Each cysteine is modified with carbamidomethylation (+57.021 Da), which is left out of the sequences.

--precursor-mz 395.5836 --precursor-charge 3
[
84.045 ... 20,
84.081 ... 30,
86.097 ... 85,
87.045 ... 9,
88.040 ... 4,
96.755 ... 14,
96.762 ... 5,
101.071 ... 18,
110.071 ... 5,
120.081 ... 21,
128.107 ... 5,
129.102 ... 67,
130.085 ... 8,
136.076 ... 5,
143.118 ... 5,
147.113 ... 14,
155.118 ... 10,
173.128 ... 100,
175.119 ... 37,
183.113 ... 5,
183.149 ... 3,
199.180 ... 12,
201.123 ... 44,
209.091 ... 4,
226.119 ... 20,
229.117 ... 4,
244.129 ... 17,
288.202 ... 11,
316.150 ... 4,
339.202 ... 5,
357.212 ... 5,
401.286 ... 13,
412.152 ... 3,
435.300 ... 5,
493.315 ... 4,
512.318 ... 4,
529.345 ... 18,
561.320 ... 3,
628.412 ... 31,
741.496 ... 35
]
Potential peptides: {"TVDKLVQLIR": "firm"}
Elemental formula: C53H97N15O15
Calculated monoisotopic mass: 1183.7289 Da
Intensity explained: 69%
Bond coverage: 8 of 9
Protein: Pyruvate kinase (TRIADDRAFT_35480, B3RNS0)
Neutral mass: 1183.729 Da
Order not shown by the fragments: T1-V2
Fragment assignments:
[
84.045 ... 20 [imm(Q-NH3)],
84.081 ... 30 [imm(K-NH3)],
86.097 ... 85 [imm(L/I)],
87.045 ... 9 [?],
88.040 ... 4 [imm(D)],
96.755 ... 14 [?],
96.762 ... 5 [?],
101.071 ... 18 [imm(Q)],
110.071 ... 5 [?],
120.081 ... 21 [?],
128.107 ... 5 [?],
129.102 ... 67 [?],
130.085 ... 8 [?],
136.076 ... 5 [?],
143.118 ... 5 [?],
147.113 ... 14 [?],
155.118 ... 10 [?],
173.128 ... 100 [a2],
175.119 ... 37 [y1],
183.113 ... 5 [b2-H2O],
183.149 ... 3 [?],
199.180 ... 12 [?],
201.123 ... 44 [b2],
209.091 ... 4 [?],
226.119 ... 20 [?],
229.117 ... 4 [?],
244.129 ... 17 [int DK],
288.202 ... 11 [y2],
316.150 ... 4 [b3],
339.202 ... 5 [?],
357.212 ... 5 [int DKL],
401.286 ... 13 [y3],
412.152 ... 3 [?],
435.300 ... 5 [y7++],
493.315 ... 4 [?],
512.318 ... 4 [y4-NH3],
529.345 ... 18 [y4],
561.320 ... 3 [?],
628.412 ... 31 [y5],
741.496 ... 35 [y6]
]

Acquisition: Organism(s): Trichoplax sp. H2. Sample details: material: whole animals. Cleavage enzyme: trypsin. Instrument used: Q Exactive. Fragmentation used: HCD.